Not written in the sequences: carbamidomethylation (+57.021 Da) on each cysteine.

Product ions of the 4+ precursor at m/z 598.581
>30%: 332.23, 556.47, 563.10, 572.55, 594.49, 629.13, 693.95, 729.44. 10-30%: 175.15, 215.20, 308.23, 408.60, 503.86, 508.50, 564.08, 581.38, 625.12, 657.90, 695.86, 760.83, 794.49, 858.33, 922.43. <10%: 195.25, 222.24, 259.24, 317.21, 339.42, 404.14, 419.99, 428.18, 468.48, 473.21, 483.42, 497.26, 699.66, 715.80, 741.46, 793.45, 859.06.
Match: LGHLKKEEAEIQAELERLER [99%]
PTMs: none | Molecular formula: C103H175N31O34 | Bond coverage: 13 of 19
Interpreted peaks: y1 at 175.15, b3 at 308.23, b6^2+ at 339.42, b7^2+ or b4-17 at 404.14, b8^2+ at 468.48, y7^2+ at 473.21, b13^3+ at 483.42, b9^2+ at 503.86, y8^2+ at 508.50, y14^3+ or y9^2+ at 572.55, b11^2+ at 625.12, y10^2+ at 629.13, y16^3+ at 657.90, y18^3+ at 741.46, y13^2+ at 793.45, y14^2+ at 858.33, y15^2+ at 922.43

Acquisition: The biological source of the sample is Homo sapiens. Conditions of this sample: strain: HEK293T; material: cells; treatment: tandem affinity purification with SFB-TLK1 bait; extract: streptavidin and S-protein affinity purified complexes. Protease for the digest: trypsin. Acquired on Orbitrap Fusion Lumos. Expect fragment mass errors of up to 0.5 m/z.